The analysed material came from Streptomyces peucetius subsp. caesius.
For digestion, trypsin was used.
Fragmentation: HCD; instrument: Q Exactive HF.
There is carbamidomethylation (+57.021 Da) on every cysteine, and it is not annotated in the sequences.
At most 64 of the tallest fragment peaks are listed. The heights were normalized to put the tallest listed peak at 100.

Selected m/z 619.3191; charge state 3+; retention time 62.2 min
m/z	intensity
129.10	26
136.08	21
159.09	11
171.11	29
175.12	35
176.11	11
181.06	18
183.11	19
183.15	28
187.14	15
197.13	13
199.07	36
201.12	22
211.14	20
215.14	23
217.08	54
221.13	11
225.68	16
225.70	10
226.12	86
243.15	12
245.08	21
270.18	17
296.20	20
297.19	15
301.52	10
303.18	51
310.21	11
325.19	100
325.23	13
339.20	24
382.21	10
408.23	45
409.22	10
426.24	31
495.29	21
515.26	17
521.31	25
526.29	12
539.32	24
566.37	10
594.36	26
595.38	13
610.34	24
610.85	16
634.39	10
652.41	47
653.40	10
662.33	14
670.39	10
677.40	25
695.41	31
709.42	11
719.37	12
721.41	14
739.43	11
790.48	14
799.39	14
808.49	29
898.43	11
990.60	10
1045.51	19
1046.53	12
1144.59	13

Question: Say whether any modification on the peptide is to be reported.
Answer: Negative.

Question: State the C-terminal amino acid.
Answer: Arginine [R].

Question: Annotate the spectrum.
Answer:
  175.12 y1 +R
  303.18 y2 +Q
  515.26 y4 +PD
  662.33 y5 +F
  799.39 y6 +H
  1045.51 y8 +FV
  1144.59 y9 +V
  245.08 b2 +DE
  217.08 a2

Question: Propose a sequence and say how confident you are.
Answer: DETGPLVVFVHFPDQR
Reliability: confident, 99%

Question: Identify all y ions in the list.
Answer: y1, y2, y4, y5, y6, y8 and y9.

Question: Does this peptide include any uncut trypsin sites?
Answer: Zero missed sites.